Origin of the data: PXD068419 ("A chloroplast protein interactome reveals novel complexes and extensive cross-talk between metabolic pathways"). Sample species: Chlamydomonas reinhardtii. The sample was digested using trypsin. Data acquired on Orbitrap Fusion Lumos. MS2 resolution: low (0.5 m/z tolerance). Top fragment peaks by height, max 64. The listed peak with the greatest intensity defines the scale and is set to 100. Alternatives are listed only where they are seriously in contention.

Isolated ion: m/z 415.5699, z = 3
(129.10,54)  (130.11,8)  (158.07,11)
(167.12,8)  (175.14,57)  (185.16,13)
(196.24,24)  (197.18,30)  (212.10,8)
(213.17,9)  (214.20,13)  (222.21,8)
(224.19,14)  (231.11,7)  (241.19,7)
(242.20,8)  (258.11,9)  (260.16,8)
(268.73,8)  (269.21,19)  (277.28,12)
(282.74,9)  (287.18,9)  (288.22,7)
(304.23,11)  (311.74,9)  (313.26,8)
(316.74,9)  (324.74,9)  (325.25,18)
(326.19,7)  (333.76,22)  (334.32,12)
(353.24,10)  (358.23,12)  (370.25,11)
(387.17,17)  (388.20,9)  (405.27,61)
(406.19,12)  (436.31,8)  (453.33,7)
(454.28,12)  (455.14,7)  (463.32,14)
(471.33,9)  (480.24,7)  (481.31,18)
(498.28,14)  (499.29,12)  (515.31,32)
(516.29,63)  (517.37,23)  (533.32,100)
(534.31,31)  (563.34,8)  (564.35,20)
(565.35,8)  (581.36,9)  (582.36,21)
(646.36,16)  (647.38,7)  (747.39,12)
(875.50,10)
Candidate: QIKQTLQTER (prob. 99%)
PTMs: none
Molecular formula: C52H93N17O18
Precursor mass error: -0.5 ppm
Matched intensity: 55%
Cleavages seen: 8 of 9
Observed mass: 1243.688 Da
Stretches of unproven order: Q1-I2
Peak labels:
175.14 → y1
304.23 → y2
405.27 → y3
533.32 → y4
646.36 → y5
747.39 → y6
875.50 → y7
242.20 → b2
370.25 → b3
498.28 → b4
471.33 → b8++
158.07 → y1-NH3
287.18 → y2-NH3
387.17 → y3-H2O
515.31 → y4-H2O
516.29 → y4-NH3
224.19 → b2-H2O
353.24 → b3-NH3
480.24 → b4-H2O
481.31 → b4-NH3
581.36 → b5-H2O
214.20 → a2
406.19 → y3 13C
517.37 → y4-NH3 13C
534.31 → y4 13C
647.38 → y5 13C